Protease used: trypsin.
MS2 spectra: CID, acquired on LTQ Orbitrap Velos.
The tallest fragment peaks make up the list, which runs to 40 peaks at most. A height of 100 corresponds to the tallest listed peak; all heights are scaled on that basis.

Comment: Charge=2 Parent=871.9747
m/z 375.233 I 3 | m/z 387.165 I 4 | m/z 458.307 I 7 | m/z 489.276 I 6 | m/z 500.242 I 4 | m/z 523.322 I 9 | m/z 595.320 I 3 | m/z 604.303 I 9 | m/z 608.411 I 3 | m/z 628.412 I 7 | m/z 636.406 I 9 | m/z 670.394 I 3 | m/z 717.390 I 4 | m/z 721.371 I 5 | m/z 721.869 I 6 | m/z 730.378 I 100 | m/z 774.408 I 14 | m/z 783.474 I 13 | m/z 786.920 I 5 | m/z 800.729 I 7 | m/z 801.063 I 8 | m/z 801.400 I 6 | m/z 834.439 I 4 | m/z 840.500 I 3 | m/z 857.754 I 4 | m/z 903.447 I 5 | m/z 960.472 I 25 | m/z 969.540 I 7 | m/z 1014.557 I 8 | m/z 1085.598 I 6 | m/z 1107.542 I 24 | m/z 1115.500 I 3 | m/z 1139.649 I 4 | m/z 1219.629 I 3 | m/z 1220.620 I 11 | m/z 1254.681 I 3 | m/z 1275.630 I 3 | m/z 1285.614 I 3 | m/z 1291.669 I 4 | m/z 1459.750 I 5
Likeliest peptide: LGIPAALFGEGLDNSIR (very strong)
Elemental formula: C78H127N21O24
Precursor mass error: -0.8 ppm
Intensity explained: 76%
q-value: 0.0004
Peak annotations:
  375.233 y(3)
  489.276 y(4)
  604.303 y(5)
  717.390 y(6)
  774.408 y(7)
  903.447 y(8)
  960.472 y(9)
  1107.542 y(10)
  1220.620 y(11)
  1291.669 y(12)
  1459.750 y(14)
  730.378 y(14)++
  786.920 y(15)++
  523.322 b(6)
  636.406 b(7)
  783.474 b(8)
  840.500 b(9)
  969.540 b(10)
  1139.649 b(12)
  721.371 y(14)-H2O++
  721.869 y(14)-NH3++
  608.411 a(7)